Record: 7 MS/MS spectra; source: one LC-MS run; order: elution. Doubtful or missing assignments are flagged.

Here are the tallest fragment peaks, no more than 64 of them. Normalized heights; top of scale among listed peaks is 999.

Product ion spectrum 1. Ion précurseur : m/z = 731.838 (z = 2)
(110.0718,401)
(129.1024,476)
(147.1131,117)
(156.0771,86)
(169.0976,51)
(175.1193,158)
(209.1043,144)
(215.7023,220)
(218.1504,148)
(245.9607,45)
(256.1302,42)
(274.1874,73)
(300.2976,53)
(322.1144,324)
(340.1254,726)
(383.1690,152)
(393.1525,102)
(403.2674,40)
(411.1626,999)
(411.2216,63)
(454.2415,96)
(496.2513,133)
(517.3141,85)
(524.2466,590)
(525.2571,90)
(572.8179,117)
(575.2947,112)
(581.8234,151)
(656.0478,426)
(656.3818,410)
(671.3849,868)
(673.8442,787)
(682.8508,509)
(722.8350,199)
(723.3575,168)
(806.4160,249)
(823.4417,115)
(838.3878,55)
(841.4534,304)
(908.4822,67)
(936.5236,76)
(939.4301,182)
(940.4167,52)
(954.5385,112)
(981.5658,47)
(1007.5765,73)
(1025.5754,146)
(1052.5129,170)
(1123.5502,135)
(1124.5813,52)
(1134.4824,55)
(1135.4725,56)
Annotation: 411.1626 b4, 671.3849 y8, 340.1254 b3, 524.2466 b5, 682.8508 precursor-H3PO4 2+, 129.1024 y1-H2O, 110.0718 imm H, 322.1144 b3-H2O, 841.4534 y10-H3PO4, 722.8350 precursor-H2O 2+, 939.4301 y10, 1052.5129 y11, 383.1690 a4, 581.8234 y13-H3PO4 2+, 218.1504 y2, 1025.5754 y12-H3PO4, 209.1043 internal HA, 1123.5502 y12, 496.2513 a5, 147.1131 y1, 954.5385 y11-H3PO4, 393.1525 b4-H2O, 454.2415 internal PGGGGK, 517.3141 y6, 838.3878 y9, 403.2674 y4
Match: SDHALTS[Phospho]PGGGGKAK, 98%
Mods: phosphorylation on S7; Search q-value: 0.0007; From protein: Nuclear receptor corepressor 2 (Ncor2, Q9WU42); Organism: Mus musculus

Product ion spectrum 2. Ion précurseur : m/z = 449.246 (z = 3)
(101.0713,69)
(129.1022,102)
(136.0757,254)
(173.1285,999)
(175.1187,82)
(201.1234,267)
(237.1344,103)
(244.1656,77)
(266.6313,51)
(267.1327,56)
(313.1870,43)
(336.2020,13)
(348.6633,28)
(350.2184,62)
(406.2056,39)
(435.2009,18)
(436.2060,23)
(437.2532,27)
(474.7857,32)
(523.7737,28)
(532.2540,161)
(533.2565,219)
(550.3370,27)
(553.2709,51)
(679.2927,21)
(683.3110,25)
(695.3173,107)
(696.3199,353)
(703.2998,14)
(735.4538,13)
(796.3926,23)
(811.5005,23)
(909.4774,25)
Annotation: 173.1285 a2, 201.1234 b2, 237.1344 internal VH, 129.1022 y1-H2O, 244.1656 y2, 350.2184 internal VHL, 313.1870 y3-H3PO4, 474.7857 y9-H3PO4 2+, 523.7737 y9 2+, 437.2532 b4, 550.3370 b5, 909.4774 y8, 683.3110 y6, 796.3926 y7, 811.5005 y8-H3PO4, 336.2020 internal VVH
Match: TVVHLLSGKS[Phospho]PK, 90%; TVVHLLS[Phospho]GKSPK, 5%
Mods: phosphorylation on S10; From protein: Treacle protein (Tcof1, O08784); Organism: Mus musculus

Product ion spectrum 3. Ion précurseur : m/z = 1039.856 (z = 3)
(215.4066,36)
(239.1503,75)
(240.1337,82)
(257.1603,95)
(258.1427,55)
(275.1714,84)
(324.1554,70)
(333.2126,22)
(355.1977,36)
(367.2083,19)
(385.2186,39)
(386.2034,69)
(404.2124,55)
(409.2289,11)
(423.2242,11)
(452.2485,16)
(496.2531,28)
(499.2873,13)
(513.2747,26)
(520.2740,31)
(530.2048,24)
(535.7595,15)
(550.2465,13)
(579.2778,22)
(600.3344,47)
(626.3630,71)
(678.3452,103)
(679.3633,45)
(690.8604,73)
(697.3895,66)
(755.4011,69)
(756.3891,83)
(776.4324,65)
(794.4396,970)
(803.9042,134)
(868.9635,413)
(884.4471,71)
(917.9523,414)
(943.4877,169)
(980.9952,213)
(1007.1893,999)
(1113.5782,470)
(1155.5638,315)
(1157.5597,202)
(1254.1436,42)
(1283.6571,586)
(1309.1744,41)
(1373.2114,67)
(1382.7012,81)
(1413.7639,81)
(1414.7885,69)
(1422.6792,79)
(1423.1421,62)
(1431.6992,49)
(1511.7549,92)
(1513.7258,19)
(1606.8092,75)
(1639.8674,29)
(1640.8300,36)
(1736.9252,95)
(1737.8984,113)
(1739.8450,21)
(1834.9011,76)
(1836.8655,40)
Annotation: 1007.1893 precursor-H3PO4 3+, 794.4396 y7, 1283.6571 b11, 1113.5782 b20-H3PO4 2+, 917.9523 y16 2+, 868.9635 y16-H3PO4 2+, 1155.5638 b10, 980.9952 b17 2+, 1157.5597 y10, 803.9042 b14 2+, 678.3452 internal PPEPEK, 257.1603 b2, 1736.9252 y16-H3PO4, 1511.7549 y13, 275.1714 y2, 756.3891 y13 2+, 240.1337 b2-NH3, 1413.7639 y13-H3PO4, 1422.6792 y25-NH3 2+, 1834.9011 y16, 239.1503 b2-H2O, 1606.8092 b14, 690.8604 b12 2+, 884.4471 b7, 626.3630 b5, 324.1554 internal PPE, 386.2034 y3-H2O, 755.4011 b6, 1373.2114 b25-H3PO4 2+, 697.3895 y6, 776.4324 y7-H2O, 258.1427 y2-NH3, 404.2124 y3, 600.3344 y5, 1254.1436 y23-H3PO4 2+, 385.2186 b3, 355.1977 internal PEK, 520.2740 internal PPPVE, 1639.8674 y15-H3PO4, 496.2531 b4-NH3, 513.2747 b4, 579.2778 y10 2+, 367.2083 b3-H2O, 452.2485 internal KPPE, 550.2465 internal PPEPE, 423.2242 internal PPVE
Match: KQQQLEEEAAKPPEPEKPVS[Phospho]PPPVEQK, 98%
Mods: phosphorylation on S20; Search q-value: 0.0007; From protein: Nuclear receptor corepressor 1 (Ncor1, Q60974); Organism: Mus musculus

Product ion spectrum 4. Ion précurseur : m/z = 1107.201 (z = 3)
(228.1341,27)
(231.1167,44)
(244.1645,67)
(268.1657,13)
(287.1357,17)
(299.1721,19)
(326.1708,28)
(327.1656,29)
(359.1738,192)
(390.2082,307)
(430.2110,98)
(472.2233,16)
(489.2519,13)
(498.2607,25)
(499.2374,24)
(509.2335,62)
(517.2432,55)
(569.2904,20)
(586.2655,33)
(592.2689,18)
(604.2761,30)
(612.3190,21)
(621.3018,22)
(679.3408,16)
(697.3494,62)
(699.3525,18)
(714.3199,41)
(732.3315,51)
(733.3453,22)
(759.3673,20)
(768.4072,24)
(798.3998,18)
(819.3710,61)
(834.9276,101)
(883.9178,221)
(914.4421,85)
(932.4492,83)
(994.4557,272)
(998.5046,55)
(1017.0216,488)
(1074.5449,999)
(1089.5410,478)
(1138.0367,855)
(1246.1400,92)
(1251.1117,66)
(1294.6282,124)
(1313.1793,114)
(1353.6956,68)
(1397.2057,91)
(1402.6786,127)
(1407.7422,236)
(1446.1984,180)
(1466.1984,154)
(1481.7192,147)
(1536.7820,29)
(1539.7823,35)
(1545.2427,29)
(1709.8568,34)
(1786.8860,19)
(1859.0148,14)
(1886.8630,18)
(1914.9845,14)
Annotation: 1074.5449 precursor-H3PO4 3+, 1138.0367 y20 2+, 390.2082 y3, 994.4557 y9, 883.9178 y15 2+, 359.1738 b3, 1294.6282 y23 2+, 834.9276 y15-H3PO4 2+, 430.2110 b4, 914.4421 b9-H2O, 932.4492 b9, 1251.1117 y22 2+, 509.2335 internal PPAQD, 819.3710 b8, 517.2432 b5, 732.3315 b7, 231.1167 b2, 714.3199 b7-H2O, 1709.8568 b16, 586.2655 b6-H2O, 604.2761 b6, 1545.2427 y28 2+, 228.1341 internal VQ, 499.2374 b5-H2O, 299.1721 internal VQA, 592.2689 y5, 287.1357 internal QAS, 489.2519 a5
Match: MVQASSQSLLPPAQDRPRS[Phospho]PVPSAFSDQSR, 80%

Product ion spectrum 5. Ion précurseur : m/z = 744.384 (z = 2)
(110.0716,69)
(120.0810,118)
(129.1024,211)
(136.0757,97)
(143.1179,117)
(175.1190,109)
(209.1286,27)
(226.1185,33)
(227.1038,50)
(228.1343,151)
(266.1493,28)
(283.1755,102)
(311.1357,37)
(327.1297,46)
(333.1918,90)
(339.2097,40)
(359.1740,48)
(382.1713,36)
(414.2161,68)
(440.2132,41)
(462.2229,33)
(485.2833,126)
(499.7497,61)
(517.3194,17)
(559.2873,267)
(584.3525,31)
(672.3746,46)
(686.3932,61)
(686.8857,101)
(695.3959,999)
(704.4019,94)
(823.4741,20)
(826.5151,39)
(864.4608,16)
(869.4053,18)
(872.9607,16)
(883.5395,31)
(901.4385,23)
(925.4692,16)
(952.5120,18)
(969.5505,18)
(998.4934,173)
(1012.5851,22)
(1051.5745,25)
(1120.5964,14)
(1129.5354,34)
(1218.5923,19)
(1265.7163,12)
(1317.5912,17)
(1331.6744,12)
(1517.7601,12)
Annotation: 695.3959 precursor-H3PO4 2+, 120.0810 imm F, 175.1190 y1, 440.2132 b7 2+, 339.2097 b3-H3PO4, 1051.5745 y9, 823.4741 y7, 1218.5923 y10, 952.5120 y8, 1120.5964 y10-H3PO4, 1331.6744 y11
Match: RLS[Phospho]VELTSSLFR, 90%
Mods: phosphorylation on S3; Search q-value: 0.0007; From protein: Catenin beta-1 (Ctnnb1, Q02248); Organism: Mus musculus

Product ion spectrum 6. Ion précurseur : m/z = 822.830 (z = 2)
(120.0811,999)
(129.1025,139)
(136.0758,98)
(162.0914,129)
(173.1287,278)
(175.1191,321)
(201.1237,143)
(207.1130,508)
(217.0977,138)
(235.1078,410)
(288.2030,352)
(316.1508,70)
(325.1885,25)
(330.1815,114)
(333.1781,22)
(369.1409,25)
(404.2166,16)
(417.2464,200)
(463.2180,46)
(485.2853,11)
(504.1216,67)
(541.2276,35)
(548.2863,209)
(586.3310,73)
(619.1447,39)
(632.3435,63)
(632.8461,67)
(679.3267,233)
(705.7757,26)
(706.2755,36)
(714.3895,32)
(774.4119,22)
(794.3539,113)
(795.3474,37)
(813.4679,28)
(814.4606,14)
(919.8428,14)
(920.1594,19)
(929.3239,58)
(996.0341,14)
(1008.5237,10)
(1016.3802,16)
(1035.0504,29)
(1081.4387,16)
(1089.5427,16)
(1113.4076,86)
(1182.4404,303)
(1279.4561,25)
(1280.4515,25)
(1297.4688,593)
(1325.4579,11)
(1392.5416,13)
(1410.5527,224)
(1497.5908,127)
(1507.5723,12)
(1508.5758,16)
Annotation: 120.0811 imm F, 1297.4688 y11, 207.1130 a2, 235.1078 b2, 288.2030 y2, 175.1191 y1, 1182.4404 y10, 173.1287 internal SL-CO, 679.3267 y5, 1410.5527 y12, 548.2863 y4, 417.2464 y3, 201.1237 internal SL, 217.0977 b2-H2O, 1497.5908 y13, 330.1815 b3-H2O, 794.3539 y6, 316.1508 internal SLD, 463.2180 b4, 706.2755 y12 2+ isotope, 705.7757 y12 2+, 1280.4515 y11-NH3, 1279.4561 y11-H2O, 1392.5416 y12-H2O
Match: FSLDCP[Oxidation]S[Dehydrated]CDMMELR, 85%
Mods: oxidation on P6 and dehydration on S7; From protein: Cell division cycle and apoptosis regulator protein 1 (Ccar1, Q8CH18); Organism: Mus musculus

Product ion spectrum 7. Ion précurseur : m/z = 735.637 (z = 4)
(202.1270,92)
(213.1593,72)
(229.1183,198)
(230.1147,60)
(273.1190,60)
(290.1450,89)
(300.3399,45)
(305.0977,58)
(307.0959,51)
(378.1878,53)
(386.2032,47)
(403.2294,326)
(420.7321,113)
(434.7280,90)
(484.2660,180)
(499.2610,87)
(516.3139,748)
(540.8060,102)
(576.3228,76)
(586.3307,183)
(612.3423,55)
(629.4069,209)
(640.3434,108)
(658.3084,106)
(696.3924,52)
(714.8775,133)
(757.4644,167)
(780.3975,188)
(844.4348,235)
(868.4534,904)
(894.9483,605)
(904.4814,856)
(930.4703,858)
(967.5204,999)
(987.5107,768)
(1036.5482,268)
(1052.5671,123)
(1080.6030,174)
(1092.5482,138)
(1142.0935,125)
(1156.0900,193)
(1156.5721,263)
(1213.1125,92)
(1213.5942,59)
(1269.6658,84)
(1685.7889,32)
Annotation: 967.5204 b9, 868.4534 b8, 930.4703 y16 2+, 904.4814 y24 3+, 516.3139 y4, 894.9483 y15 2+, 403.2294 y3, 1036.5482 y18 2+, 844.4348 y14 2+, 629.4069 y5, 229.1183 b2, 1156.0900 b21 2+, 780.3975 y13 2+, 484.2660 b9 2+, 1080.6030 b10, 757.4644 y6, 658.3084 b6, 540.8060 b10 2+, 434.7280 b8 2+, 290.1450 y2, 576.3228 b11 2+, 213.1593 internal LV, 230.1147 internal TQ, 273.1190 y2-NH3, 378.1878 b7 2+, 386.2032 y3-NH3
Match: DIDGRTPLVLATQM[Oxidation]CRPT[Dehydrated]ICQLLIDR, 65%; DIDGRTPLVLATQMCRP[Oxidation]T[Dehydrated]ICQLLIDR, 5%

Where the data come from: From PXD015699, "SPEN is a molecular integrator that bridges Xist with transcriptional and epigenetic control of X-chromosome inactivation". The biological material was derived from Mus musculus. The sample: material: nuclear extract; extract: GFP-trap immunoprecipitate. The protease used was trypsin. These are HCD spectra acquired on Q Exactive HF-X.